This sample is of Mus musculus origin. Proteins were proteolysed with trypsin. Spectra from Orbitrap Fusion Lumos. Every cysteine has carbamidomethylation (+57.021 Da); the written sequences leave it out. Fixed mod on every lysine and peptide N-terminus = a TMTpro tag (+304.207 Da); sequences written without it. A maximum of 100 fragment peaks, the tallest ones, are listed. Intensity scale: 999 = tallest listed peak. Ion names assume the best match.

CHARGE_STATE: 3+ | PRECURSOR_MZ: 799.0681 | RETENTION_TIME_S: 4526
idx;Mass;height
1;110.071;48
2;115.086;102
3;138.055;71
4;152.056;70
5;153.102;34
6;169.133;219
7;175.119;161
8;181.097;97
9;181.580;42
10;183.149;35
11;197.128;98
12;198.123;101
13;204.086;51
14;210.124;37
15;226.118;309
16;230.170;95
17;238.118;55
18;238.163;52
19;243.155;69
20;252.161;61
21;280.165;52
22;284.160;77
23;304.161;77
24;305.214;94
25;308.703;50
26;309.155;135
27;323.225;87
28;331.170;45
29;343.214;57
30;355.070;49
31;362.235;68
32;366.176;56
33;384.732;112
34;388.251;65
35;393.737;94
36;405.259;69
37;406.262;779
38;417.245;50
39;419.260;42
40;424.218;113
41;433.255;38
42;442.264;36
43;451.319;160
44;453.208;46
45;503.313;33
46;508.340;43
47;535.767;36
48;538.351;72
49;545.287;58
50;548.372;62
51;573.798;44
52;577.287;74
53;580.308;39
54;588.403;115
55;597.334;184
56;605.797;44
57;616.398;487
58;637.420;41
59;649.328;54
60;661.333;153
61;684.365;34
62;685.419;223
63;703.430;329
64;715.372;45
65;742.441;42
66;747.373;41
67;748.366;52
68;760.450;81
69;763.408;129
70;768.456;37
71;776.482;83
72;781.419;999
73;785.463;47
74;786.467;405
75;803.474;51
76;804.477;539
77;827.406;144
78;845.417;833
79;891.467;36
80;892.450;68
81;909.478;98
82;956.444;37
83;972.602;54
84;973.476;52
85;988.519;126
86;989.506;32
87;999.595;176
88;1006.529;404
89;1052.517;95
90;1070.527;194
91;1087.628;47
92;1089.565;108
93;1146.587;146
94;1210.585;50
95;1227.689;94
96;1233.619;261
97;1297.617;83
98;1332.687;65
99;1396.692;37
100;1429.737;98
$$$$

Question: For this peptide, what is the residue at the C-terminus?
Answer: Arginine [R].

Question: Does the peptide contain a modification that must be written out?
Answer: Yes. Modification list: phosphorylation on T10 and oxidation on M16.

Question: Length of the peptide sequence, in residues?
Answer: The peptide is 19 residues long.

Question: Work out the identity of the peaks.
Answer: 169.133 is int. PV-CO, 175.119 is y1, 197.128 is int. PV, 198.123 is int. PQ-CO, 226.118 is int. PQ, 284.160 is int. PVS, 304.161 is y2, 305.214 is tag ion, 331.170 is y5^2, 366.176 is y6-NH3^2, 406.262 is b1, 417.245 is y3, 503.313 is b2, 535.767 is y9^2, 577.287 is y10-H3PO4^2, 588.403 is a3, 597.334 is y5-CH4SO, 605.797 is y11-H3PO4^2, 616.398 is b3, 661.333 is y5, 684.365 is y6-CH4SO, 685.419 is b4-H2O, 703.430 is b4, 747.373 is y14-H3PO4^2, 748.366 is y6, 776.482 is a5, 781.419 is y7-CH4SO, 786.467 is b5-H2O, 804.477 is b5, 827.406 is y7-H2O, 845.417 is y7, 909.478 is y8-CH4SO, 956.444 is y8-NH3, 973.476 is y8, 1006.529 is y9-CH4SO, 1052.517 is y9-H2O, 1070.527 is y9, 1087.628 is b8, 1210.585 is y11-H3PO4, 1227.689 is b10-H3PO4, 1297.617 is y12-H3PO4, 1396.692 is y13-H3PO4

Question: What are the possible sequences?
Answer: TPISTPVSGT(+79.97)PQPSPM(+15.99)IER
Estimated confidence: 0.99

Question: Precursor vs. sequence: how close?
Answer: The calculated m/z equals 799.0682; accordingly, the error equals -0.1 ppm.

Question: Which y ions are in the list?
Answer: y1, y2, y3, y5, y6, y7, y8 and y9.

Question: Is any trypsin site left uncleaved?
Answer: It has none.